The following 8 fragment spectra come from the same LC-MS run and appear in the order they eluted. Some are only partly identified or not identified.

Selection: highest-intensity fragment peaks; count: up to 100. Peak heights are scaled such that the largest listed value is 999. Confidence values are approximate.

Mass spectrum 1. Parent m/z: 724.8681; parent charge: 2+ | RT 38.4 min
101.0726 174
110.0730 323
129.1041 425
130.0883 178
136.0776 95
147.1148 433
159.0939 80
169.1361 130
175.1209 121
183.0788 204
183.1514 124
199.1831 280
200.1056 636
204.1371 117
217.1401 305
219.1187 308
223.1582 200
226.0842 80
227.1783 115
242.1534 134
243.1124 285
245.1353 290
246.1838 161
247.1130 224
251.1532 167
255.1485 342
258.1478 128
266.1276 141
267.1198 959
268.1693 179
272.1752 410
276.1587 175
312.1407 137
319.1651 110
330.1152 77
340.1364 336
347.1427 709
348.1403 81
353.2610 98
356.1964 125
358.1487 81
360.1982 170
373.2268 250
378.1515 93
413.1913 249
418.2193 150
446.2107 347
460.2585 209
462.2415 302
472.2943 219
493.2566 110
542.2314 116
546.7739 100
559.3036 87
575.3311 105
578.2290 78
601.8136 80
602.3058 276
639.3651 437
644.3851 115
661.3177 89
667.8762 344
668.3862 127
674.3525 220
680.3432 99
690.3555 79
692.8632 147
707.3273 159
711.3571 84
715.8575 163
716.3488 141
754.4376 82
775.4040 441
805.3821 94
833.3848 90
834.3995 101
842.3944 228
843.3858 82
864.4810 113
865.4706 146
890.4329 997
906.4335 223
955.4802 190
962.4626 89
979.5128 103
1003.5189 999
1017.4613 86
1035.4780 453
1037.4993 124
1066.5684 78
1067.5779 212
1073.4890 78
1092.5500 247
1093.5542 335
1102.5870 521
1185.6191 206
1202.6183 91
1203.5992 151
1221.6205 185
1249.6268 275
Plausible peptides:
1. AQM(+15.99)VIDTSDVTPR (99%)
Mods: oxidation on M3
Precursor mass error: +16.5 ppm
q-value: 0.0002
Source protein: RNase adapter RapZ (rapZ, A0AAW9JZ18)
Position in protein: 136-148
Measured neutral mass: 1447.722 Da
Order taken from the database: A1-Q2, S8-D9
Peaks accounted for: 101.0726 imm(Q); 175.1209 y1; 183.0788 b2-NH3; 200.1056 b2; 255.1485 y2-NH3; 272.1752 y2; 330.1152 b3-NH3; 347.1427 b3; 356.1964 y3-NH3; 360.1982 M(+15.99)VI internal; 373.2268 y3; 418.2193 a4; 446.2107 b4; 472.2943 y4; 493.2566 y9-H2O^2; 559.3036 b5; 674.3525 y6; 680.3432 y12-H2O^2; 692.8632 prec-CH4SO^2; 715.8575 prec-H2O^2; 716.3488 prec-NH3^2; 775.4040 y7; 890.4329 y8; 1003.5189 y9; 1102.5870 y10; 1185.6191 y11-CH4SO; 1249.6268 y11

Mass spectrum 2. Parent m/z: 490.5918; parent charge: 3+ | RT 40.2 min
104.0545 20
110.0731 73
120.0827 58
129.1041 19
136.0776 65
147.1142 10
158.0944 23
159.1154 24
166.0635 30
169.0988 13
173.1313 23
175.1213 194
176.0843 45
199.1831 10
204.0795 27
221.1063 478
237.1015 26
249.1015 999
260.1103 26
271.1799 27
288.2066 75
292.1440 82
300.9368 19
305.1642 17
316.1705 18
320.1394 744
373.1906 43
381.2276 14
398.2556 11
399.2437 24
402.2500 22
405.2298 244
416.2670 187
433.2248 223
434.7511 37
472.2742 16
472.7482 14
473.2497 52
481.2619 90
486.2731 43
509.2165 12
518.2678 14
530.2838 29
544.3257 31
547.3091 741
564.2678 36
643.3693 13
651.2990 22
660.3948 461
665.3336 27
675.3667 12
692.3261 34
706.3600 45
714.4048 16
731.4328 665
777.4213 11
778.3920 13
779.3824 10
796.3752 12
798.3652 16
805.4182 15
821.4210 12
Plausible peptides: no reliable match
Measured neutral mass: 1468.754 Da

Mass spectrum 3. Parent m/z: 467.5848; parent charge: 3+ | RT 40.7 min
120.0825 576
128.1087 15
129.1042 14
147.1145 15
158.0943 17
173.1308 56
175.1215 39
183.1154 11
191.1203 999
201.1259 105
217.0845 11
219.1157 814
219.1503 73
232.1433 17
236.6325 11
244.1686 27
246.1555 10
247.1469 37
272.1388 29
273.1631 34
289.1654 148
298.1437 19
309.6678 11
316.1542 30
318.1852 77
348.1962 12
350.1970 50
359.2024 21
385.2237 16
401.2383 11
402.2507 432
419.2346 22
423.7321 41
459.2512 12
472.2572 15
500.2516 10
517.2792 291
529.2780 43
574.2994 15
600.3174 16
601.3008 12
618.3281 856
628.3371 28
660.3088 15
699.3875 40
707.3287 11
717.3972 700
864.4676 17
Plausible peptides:
1. DKGVEMIVGPEAR (90%)
Mods: none
Precursor mass error: +14.0 ppm
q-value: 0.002
Measured neutral mass: 1399.733 Da
Order taken from the database: D1-M6, P10-E11
Peaks accounted for: 158.0943 y1-NH3; 175.1215 y1; 236.6325 y4^2; 246.1555 y2; 273.1631 a3; 472.2572 y4; 529.2780 y5; 628.3371 y6; 660.3088 b6
Probably mixed in: AFVTDIGGR [z=2] - 219.1157 b2; 232.1433 y2; 289.1654 y3; 318.1852 b3; 402.2507 y4; 419.2346 b4; 517.2792 y5; 618.3281 y6; 717.3972 y7; 864.4676 y8

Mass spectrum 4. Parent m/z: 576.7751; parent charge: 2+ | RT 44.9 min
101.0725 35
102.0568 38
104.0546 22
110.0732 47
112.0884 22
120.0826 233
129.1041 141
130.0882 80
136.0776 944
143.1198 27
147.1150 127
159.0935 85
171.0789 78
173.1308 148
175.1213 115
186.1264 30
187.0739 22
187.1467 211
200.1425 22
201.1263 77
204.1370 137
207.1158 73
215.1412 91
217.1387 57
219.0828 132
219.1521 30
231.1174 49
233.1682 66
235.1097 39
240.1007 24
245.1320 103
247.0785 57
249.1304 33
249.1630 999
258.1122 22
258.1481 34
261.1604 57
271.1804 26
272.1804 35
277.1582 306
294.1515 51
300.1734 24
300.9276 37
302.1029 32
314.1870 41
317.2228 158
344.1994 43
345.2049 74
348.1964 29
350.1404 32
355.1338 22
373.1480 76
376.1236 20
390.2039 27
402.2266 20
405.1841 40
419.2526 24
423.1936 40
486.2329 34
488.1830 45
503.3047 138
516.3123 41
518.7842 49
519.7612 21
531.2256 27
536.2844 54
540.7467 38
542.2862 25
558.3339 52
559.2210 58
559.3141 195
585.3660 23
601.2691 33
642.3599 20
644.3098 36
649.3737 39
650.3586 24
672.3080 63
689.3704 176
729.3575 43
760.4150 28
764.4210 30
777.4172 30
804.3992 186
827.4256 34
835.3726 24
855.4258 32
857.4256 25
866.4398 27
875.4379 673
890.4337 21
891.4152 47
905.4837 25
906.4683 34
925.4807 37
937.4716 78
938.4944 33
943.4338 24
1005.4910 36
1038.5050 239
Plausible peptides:
1. DMEQIIEM(+15.99)K (90%)
Mods: oxidation on M8
Precursor mass error: +13.3 ppm
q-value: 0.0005
Measured neutral mass: 1151.536 Da
Order taken from the database: D1-M2
Peaks accounted for: 101.0725 imm(Q); 102.0568 imm(E); 104.0546 imm(M); 129.1041 y1-H2O; 130.0882 y1-NH3; 147.1150 y1; 219.0828 a2; 247.0785 b2; 294.1515 y2; 376.1236 b3; 405.1841 y3-H2O; 423.1936 y3; 536.2844 y4; 585.3660 y5-CH4SO; 649.3737 y5; 760.4150 y6-NH3; 777.4172 y6; 906.4683 y7
Probably mixed in: IYADGEWLGK [z=2] - 204.1370 y2; 277.1582 b2; 317.2228 y3; 348.1964 b3; 503.3047 y4; 689.3704 y6; 804.3992 y7; 835.3726 b7; 875.4379 y8; 1038.5050 y9

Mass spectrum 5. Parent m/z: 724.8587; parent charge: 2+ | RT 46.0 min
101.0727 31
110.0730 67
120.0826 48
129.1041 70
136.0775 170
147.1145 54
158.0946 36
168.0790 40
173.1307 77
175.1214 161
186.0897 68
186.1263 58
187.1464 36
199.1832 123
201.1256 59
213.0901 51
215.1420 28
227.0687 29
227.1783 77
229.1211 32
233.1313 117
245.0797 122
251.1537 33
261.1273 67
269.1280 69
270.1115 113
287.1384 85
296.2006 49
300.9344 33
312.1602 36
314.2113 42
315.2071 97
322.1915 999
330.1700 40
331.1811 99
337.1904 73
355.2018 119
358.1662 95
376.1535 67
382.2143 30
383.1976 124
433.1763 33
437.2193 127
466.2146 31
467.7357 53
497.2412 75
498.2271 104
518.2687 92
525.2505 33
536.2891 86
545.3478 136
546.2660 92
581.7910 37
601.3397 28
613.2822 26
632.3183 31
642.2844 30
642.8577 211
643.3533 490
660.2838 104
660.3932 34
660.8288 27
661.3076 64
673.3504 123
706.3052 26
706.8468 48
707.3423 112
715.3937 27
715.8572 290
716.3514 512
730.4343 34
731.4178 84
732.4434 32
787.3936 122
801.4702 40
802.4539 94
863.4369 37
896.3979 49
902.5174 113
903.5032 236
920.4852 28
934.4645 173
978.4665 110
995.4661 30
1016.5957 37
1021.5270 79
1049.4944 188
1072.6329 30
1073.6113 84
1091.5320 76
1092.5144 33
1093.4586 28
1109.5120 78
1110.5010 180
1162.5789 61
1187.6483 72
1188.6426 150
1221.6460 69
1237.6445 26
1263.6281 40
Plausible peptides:
1. QGTLDFNHVDFR (99%)
Mods: none
Precursor mass error: +12.7 ppm
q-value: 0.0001
Source protein: ABC transporter ATP-binding protein (RAK27_01385, A0AAW9JX76)
Position in protein: 328-339
Measured neutral mass: 1447.703 Da
Order taken from the database: none
Peaks accounted for: 101.0727 a1; 110.0730 imm(H); 120.0826 imm(F); 158.0946 a2; 168.0790 b2-H2O; 175.1214 y1; 186.0897 b2; 187.1464 TL-CO internal; 201.1256 LD-CO internal; 215.1420 TL internal; 229.1211 LD internal; 269.1280 b3-H2O; 270.1115 b3-NH3; 287.1384 b3; 312.1602 TLD-H2O internal; 322.1915 y2; 330.1700 TLD internal; 382.2143 b4-H2O; 383.1976 b4-NH3; 437.2193 y3; 467.7357 y7^2; 497.2412 b5-H2O; 498.2271 b5-NH3; 525.2505 y8^2; 536.2891 y4; 581.7910 y9^2; 632.3183 y10^2; 660.8288 y11^2; 673.3504 y5; 715.8572 prec-H2O^2; 716.3514 prec-NH3^2; 787.3936 y6; 896.3979 b8-NH3; 934.4645 y7; 995.4661 b9-NH3; 1049.4944 y8; 1109.5120 b10-H2O; 1110.5010 b10-NH3; 1162.5789 y9; 1263.6281 y10

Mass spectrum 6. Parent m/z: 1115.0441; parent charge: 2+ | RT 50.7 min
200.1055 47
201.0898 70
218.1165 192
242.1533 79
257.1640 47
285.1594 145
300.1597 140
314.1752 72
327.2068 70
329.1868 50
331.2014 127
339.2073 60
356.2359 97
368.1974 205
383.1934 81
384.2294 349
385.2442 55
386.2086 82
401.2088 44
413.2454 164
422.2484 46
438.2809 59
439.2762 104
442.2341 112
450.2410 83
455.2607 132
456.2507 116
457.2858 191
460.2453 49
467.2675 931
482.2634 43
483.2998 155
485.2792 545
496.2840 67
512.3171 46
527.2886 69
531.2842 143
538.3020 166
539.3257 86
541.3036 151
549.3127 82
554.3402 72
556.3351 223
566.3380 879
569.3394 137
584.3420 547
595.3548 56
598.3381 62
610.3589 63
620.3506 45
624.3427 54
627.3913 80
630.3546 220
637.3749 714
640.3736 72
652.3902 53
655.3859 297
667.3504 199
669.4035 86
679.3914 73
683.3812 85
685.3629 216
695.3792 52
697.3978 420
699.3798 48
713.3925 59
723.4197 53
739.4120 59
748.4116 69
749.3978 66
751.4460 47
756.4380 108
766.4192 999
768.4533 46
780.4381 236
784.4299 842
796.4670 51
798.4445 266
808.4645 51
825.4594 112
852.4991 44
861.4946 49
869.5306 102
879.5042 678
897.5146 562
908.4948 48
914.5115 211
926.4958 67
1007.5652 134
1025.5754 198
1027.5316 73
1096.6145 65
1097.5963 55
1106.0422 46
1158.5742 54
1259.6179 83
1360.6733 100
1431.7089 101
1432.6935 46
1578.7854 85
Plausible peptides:
1. EGITSYFATTMTQSHENIAK (90%)
Mods: none
Precursor mass error: +14.2 ppm
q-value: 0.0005
Source protein: N-acetylglucosamine-6-phosphate deacetylase (nagA, A0AAW9JQN7)
Position in protein: 89-108
Measured neutral mass: 2228.074 Da
Order taken from the database: E1-I3, S5-Y6, T12-K20
Peaks accounted for: 300.1597 b3; 401.2088 b4; 1027.5316 y9; 1106.0422 prec-H2O^2; 1158.5742 y10; 1259.6179 y11; 1360.6733 y12; 1431.7089 y13; 1578.7854 y14

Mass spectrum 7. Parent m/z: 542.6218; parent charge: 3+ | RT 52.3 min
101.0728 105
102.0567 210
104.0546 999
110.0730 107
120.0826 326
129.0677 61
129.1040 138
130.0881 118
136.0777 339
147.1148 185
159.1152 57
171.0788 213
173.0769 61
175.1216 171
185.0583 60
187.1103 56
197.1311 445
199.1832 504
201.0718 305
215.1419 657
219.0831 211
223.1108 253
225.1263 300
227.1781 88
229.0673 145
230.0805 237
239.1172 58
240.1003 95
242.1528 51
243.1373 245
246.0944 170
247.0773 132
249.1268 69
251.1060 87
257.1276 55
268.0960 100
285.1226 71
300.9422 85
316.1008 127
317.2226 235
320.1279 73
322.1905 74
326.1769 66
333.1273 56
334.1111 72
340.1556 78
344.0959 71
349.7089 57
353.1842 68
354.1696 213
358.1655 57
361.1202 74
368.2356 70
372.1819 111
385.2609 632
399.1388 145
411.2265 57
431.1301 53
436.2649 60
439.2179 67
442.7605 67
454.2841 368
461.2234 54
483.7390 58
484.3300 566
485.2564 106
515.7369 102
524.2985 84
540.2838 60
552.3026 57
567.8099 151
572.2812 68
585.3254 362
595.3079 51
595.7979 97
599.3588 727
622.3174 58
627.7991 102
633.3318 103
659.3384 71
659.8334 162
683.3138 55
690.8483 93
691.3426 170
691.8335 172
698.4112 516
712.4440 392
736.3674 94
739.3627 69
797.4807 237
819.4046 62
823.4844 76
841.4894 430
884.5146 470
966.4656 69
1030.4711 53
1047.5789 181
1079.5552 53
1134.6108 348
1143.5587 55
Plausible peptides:
1. LIQQLFM(+15.99)NHYFR (99%)
Mods: oxidation on M7
Precursor mass error: +15.5 ppm
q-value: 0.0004
Source protein: Glycerol-3-phosphate dehydrogenase [NAD(P)+] (gpsA, A0AAW9K1S8)
Position in protein: 165-176
Measured neutral mass: 1624.844 Da
Order taken from the database: F6-M7
Peaks accounted for: 101.0728 imm(Q); 104.0546 imm(M); 110.0730 imm(H); 120.0826 imm(F); 136.0777 imm(Y); 175.1216 y1; 199.1832 a2; 227.1781 b2; 322.1905 y2; 483.7390 y7-CH4SO^2; 485.2564 y3; 515.7369 y7^2; 540.2838 y8-CH4SO^2; 572.2812 y8^2; 622.3174 y4; 627.7991 y9-NH3^2; 691.8335 y10-NH3^2; 736.3674 y5; 819.4046 y6-CH4SO; 966.4656 y7-CH4SO; 1030.4711 y7; 1079.5552 y8-CH4SO; 1143.5587 y8
Probably mixed in: ELEIDVPLR [z=2] - 243.1373 b2; 372.1819 b3; 385.2609 y3; 484.3300 y4; 599.3588 y5; 712.4440 y6; 841.4894 y7

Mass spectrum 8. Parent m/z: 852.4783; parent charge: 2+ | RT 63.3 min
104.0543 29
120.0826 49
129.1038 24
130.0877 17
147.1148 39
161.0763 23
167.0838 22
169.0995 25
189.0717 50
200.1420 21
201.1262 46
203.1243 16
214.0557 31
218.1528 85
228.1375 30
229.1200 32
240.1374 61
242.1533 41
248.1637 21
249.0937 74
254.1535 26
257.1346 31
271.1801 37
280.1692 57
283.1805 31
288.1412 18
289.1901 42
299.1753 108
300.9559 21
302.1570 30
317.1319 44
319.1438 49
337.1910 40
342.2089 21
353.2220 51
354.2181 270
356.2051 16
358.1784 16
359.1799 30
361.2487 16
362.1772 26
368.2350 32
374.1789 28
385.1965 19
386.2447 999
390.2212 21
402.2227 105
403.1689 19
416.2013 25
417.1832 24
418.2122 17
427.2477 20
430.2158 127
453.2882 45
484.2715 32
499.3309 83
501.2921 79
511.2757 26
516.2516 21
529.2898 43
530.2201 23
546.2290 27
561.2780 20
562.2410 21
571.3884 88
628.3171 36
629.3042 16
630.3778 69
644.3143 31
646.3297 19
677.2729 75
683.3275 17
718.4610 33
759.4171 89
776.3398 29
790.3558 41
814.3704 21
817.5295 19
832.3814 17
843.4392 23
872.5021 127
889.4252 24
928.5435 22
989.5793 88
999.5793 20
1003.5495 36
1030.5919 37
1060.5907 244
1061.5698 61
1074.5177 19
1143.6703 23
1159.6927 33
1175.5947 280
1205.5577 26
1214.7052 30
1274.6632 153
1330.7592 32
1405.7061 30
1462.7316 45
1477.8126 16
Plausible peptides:
1. TM(+15.99)IQAITDALALELGK (90%)
Mods: oxidation on M2
Precursor mass error: +14.4 ppm
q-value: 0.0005
Source protein: Alpha-ketoacid dehydrogenase subunit beta (RAK27_16745, A0AAW9KDU2)
Position in protein: 5-20
Measured neutral mass: 1702.942 Da
Order taken from the database: T1-M2, T7-L10, A11-G15
Peaks accounted for: 104.0543 imm(M); 129.1038 y1-H2O; 130.0877 y1-NH3; 147.1148 y1; 249.0937 b2; 362.1772 b3; 561.2780 b5; 630.3778 y6; 1030.5919 y10; 1143.6703 y11; 1214.7052 y12
Probably mixed in: AGLGMVDGMLEMIPAAK [z=2] - 218.1528 y2; 242.1533 b3; 289.1901 y3; 299.1753 b4; 386.2447 y4; 430.2158 b5; 499.3309 y5; 529.2898 b6; 644.3143 b7; 759.4171 y7; 832.3814 b9; 872.5021 y8; 1175.5947 y11; 1274.6632 y12; 1405.7061 y13; 1462.7316 y14

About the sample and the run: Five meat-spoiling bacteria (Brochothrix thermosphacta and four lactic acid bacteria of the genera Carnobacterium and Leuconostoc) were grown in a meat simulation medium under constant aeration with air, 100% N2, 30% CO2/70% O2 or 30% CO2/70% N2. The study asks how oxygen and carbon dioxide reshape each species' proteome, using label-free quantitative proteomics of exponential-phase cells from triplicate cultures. Sample conditions: material: bacterial cells; medium: meat simulation medium; time: exponential growth phase. Digestion was done with trypsin. Fragmentation was carried out by HCD, with Q Exactive HF-X as the instrument.